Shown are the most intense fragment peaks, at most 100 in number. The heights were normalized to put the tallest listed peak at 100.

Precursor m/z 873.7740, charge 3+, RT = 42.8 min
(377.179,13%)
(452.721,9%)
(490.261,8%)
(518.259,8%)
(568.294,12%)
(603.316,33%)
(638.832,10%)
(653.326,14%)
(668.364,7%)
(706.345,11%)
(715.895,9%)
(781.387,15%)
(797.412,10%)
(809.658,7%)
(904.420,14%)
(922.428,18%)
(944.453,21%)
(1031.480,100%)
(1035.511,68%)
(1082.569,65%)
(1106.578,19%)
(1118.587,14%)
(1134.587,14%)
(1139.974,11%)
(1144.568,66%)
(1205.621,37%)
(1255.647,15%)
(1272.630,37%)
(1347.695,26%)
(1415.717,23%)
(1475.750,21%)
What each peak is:
377.179	y3
490.261	y4
653.326	y5
781.387	y6
944.453	y7
1031.480	y8
1144.568	y9
1272.630	y10
706.345	b5
922.428	b7
1035.511	b8
518.259	b8^2
1134.587	b9
1205.621	b10
603.316	b10^2
638.832	b11^2
1347.695	b12
1475.750	b13
904.420	b7-18
ID: (cam)-LRYTDESLVAAAQLSYQYISDR - possible; or LRYTD(cam)ESLVAAAQLSYQYISDR - unlikely; or LRYTDE(cam)SLVAAAQLSYQYISDR - unlikely
The fragments leave the site open.

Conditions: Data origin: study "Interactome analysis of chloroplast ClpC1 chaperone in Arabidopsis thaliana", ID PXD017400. Origin (species): Arabidopsis thaliana. Conditions of this sample: material: rosette leaf, StrepTactin affinity eluate. Peptides were produced with trypsin as the protease. Data acquired on Q Exactive.